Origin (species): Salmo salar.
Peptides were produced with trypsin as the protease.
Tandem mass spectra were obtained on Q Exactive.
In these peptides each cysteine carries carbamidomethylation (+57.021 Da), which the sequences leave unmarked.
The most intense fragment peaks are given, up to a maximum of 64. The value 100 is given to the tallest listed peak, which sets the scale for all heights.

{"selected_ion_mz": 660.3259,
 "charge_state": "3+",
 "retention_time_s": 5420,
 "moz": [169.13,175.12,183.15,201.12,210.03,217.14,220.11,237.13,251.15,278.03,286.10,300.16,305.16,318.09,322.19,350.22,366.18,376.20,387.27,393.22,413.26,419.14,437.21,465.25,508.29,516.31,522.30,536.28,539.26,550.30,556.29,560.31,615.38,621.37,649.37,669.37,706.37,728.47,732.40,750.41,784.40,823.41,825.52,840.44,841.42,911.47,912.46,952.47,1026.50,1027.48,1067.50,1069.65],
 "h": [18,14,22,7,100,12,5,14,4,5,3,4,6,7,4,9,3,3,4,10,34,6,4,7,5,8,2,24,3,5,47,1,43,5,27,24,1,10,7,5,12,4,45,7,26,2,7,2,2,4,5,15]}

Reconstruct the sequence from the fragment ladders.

Precursor (3+) at m/z 660.3259: neutral mass 1977.956 Da.

Reading from the C-terminal end, the y series starts at water plus a proton (19.018):
y1 175.12: +156.10 = R
y2 322.19: +147.07 = F
y3 393.22: +71.03 = A
y4 556.29: +163.07 = Y
y5 669.37: +113.08 = L/I
y6 784.40: +115.03 = tentatively D
y7 841.42: +57.02 = G
y8 912.46: +71.04 = A
y9 1027.48: +115.02 = D
Interval from the last y ion to the full peptide (MH+): 951.48 = an unread stretch

b series, read from the N-terminus, starting from a proton (1.007):
b2 237.13: +236.12 = a gap consistent with H + V
b3 350.22: +113.09 = L/I
b 536.28: +186.06 = a gap consistent with W, or A + D, or E + G
b 649.37: +113.09 = L/I
b 750.41: +101.04 = T
b 952.47: +202.06 = a gap consistent with A + M, or D + S
b 1067.50: +115.03 = D

Sequence with mass gaps: {236.12}L{186.06}LT{202.06}DAG{115.03}LYAFR. Mass does not tell L from I, so L stands for either.

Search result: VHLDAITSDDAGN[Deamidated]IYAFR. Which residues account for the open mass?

Gap 236.12 -> VH (236.127)
Gap 186.06 -> DA (186.064)
Gap 202.06 -> SD (202.059)
Gap 115.03 -> N[Deamidated] (115.027)
Calculated mass 1977.943 Da; observed 1977.956 Da.

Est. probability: 0.90
Also possible: VHLDAITSDDAGNIYAFR at M+1 0.10
Fragment annotation (first sequence): {"175.12": "y1", "322.19": "y2", "393.22": "y3", "556.29": "y4", "669.37": "y5", "784.40": "y6", "841.42": "y7", "912.46": "y8", "1027.48": "y9", "237.13": "b2", "350.22": "b3", "536.28": "b5", "649.37": "b6", "750.41": "b7", "952.47": "b9", "1067.50": "b10", "305.16": "y2-NH3", "376.20": "y3-NH3", "539.26": "y4-NH3", "732.40": "b7-H2O", "508.29": "a5", "621.37": "a6", "300.16": "int. LDA", "318.09": "int. SDD", "366.18": "int. HLD", "419.14": "int. TSDD", "437.21": "int. HLDA"}